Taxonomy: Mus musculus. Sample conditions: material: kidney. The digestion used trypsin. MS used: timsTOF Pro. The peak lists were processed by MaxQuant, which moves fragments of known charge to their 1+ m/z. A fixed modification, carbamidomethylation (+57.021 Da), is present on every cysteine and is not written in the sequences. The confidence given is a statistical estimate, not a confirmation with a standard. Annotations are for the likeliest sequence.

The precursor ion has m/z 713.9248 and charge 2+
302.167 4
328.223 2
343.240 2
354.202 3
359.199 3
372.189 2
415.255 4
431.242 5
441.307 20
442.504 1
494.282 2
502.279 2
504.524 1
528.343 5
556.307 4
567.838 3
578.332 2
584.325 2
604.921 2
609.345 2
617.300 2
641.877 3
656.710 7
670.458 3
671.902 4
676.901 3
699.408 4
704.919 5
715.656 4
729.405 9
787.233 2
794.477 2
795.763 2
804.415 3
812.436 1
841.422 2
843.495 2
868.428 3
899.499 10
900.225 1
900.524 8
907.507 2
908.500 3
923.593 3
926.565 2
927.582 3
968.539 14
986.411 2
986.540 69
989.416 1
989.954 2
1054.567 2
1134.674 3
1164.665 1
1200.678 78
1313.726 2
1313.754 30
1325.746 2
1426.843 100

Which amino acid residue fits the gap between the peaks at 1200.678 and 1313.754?
The gap comes to 113.076. The residue that fits is leucine or isoleucine (L/I), residue mass 113.084.

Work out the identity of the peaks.
328.223 is IK[hydroxyisobutyryl] internal, 372.189 is SGLN internal, 415.255 is IK[hydroxyisobutyryl]S internal, 431.242 is y3, 441.307 is b3, 502.279 is y4, 528.343 is b4, 704.919 is parent-H2O^2+, 729.405 is y6, 794.477 is b7-H2O, 899.499 is y8, 968.539 is y9-H2O, 986.540 is y9, 1200.678 is y10, 1313.754 is y11, 1426.843 is parent

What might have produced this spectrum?
- IIK[hydroxyisobutyryl]SGLNIAHFK - 90%

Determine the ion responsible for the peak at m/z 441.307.
The peak at m/z 441.307 is assigned to b3, which represents the first 3 residues (IIK), charge 1+.

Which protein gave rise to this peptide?
Lanosterol 14-alpha demethylase (Cyp51a1, Q8K0C4), residues 158 to 169.

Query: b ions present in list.
b3 and b4.